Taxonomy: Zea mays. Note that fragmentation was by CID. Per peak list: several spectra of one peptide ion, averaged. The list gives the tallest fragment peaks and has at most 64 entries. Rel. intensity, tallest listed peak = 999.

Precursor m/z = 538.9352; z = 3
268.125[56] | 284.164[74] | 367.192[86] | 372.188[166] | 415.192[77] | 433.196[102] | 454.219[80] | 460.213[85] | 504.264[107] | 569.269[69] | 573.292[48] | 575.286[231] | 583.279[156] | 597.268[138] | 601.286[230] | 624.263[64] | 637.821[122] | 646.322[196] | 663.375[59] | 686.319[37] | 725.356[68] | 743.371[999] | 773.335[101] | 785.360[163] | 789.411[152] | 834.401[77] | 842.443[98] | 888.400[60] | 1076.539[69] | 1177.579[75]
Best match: GDPAPTSFVPAAGYHK (prob. 99%)
Modifications: none
Theoretical neutral mass: 1613.7838 Da
Cleavages seen: 8 of 15
Order not fixed by the main ion series: G1-A4, S7-F8, A12-Y14, H15-K16
Peak assignments: 284.16 y2, 367.19 int. PAPT, 372.19 y7(2+), 433.20 int. PTSF, 454.22 int. PAPTS, 460.21 int. PAAGY, 575.29 y5, 597.27 int. PAAGYH, 601.29 int. PAPTSF, 637.82 y12(2+), 646.32 y6, 743.37 y7, 773.34 b8, 842.44 y8, 1076.54 y10, 1177.58 y11